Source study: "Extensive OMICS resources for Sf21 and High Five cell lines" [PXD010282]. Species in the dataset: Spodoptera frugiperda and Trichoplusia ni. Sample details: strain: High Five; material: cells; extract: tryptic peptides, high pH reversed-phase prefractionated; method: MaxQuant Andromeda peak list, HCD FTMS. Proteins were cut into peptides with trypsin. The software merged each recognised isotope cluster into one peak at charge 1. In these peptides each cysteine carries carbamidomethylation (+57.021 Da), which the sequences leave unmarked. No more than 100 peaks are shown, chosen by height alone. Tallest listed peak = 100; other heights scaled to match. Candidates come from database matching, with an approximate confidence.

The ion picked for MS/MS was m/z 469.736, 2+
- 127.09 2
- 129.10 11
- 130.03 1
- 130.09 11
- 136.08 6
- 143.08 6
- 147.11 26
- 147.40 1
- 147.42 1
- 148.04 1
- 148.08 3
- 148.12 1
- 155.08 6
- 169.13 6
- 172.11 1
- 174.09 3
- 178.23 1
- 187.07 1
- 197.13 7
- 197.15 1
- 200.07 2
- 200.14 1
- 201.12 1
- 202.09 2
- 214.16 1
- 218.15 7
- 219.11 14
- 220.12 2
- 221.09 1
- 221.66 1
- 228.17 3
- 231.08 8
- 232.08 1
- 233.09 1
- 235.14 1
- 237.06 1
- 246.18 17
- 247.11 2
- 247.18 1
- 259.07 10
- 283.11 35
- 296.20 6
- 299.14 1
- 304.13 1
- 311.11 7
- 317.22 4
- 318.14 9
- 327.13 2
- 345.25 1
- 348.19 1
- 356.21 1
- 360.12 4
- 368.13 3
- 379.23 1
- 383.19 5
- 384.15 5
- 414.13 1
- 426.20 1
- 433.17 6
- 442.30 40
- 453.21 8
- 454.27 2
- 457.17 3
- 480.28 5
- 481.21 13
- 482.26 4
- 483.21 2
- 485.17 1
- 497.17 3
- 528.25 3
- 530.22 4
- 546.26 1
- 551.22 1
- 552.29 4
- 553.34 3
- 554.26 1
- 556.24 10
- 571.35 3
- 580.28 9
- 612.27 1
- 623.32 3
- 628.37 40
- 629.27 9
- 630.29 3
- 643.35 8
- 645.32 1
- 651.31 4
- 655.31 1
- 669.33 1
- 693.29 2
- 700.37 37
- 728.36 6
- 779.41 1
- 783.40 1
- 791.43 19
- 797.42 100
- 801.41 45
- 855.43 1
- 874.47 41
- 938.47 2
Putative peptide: M[Oxidation]YGEPVVK
Confidence: very high
Could also be: none close
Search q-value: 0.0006
Measured neutral mass: 937.457 Da
Residues the ladder does not order: none
Peak assignments:
y1-H2O	129.10
y1-NH3	130.09
immonium Y	136.08
y1	147.11
y4 2+	221.66
y2-H2O	228.17
y2	246.18
b2-CH4SO	247.11
y2 isotope	247.18
a2	283.11
int(PVV)	296.20
b3-CH4SO	304.13
b2	311.11
y3	345.25
b3	368.13
int(GEPV)	383.19
b4-CH4SO	433.17
y4	442.30
b4	497.17
b5-CH4SO	530.22
y5-H2O	553.34
y5	571.35
y6	628.37
b6	693.29
b7-CH4SO	728.36
y7	791.43
precursor	938.47